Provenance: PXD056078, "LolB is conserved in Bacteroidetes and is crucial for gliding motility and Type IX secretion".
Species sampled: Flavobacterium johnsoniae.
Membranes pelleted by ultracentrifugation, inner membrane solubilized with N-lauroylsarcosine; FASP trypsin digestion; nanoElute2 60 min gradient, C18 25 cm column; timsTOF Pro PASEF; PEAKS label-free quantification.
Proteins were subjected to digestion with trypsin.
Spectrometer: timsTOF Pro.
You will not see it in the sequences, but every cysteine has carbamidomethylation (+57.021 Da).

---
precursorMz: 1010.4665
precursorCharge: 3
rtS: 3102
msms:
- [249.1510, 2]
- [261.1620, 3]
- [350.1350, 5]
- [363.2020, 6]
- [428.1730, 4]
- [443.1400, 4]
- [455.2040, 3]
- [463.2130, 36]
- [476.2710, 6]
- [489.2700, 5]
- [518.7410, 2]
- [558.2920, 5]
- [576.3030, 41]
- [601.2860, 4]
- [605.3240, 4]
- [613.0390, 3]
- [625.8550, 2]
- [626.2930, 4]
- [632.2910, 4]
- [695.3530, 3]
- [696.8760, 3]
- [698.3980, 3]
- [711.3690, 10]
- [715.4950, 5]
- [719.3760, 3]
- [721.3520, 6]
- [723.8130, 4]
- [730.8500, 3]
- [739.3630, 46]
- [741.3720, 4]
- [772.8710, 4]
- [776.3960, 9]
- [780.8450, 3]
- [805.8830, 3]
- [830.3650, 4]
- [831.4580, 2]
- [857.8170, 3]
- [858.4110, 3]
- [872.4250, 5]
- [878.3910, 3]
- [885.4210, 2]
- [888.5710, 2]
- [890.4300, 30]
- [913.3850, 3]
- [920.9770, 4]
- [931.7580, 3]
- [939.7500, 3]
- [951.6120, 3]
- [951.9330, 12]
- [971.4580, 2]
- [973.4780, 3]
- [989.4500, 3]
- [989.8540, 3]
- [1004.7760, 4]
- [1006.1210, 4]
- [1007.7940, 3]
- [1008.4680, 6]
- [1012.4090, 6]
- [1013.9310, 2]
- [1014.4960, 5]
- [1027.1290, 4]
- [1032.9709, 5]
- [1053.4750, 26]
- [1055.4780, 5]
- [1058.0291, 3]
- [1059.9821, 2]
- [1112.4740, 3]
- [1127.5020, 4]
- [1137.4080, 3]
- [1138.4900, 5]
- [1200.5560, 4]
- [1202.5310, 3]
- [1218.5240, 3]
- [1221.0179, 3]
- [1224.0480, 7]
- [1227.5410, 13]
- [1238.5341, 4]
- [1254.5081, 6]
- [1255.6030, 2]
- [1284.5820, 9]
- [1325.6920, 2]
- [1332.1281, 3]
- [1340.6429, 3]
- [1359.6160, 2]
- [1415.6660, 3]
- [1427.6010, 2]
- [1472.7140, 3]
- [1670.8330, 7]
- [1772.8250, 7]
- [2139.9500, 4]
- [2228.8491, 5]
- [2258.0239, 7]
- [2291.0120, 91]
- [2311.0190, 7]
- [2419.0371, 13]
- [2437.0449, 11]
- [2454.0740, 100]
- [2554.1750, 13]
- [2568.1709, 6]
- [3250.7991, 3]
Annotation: y20 2454.0740; y19 2291.0120; b6 739.3630; b5 576.3030; b4 463.2130; y8 890.4300; y9 1053.4750; y20++ 1227.5410; y20-NH3 2437.0449; a6 711.3690; y7 776.3960; b19 2311.0190; y15 1772.8250; y3 363.2020; b6-H2O 721.3520; int. DFLI 489.2700; y17++ 1032.9709; b3 350.1350; y8-H2O 872.4250; b5-H2O 558.2920; b17 2139.9500; p-NH3+++ 1004.7760; y10 1200.5560; y5 605.3240; int. PEYEI 632.2910; y14++ 830.3650; y15-NH3++ 878.3910; y22++ 1340.6429; y6 719.3760; y20-H2O++ 1218.5240; int. FL 261.1620; y22-NH3++ 1332.1281; y9-NH3++ 518.7410; y12-NH3 1427.6010
Candidates:
#1 SDFLIYPEYEITNDEFYNGNEISTR [almost certain, 99%]
Mods: none
Chemical formula: C136H193N31O48
Cleavages seen: 14 of 24
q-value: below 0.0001
Protein match: DUF4249 domain-containing protein (SAMN05444388_103134, A0A1M5KLZ8)
Protein positions: 178-202
Species: Flavobacterium johnsoniae
Measured neutral mass: 3028.378 Da
Stretches of unproven order: S1-F3, P7-E8, Y9-E10, T12-E15, E21-I22, S23-R25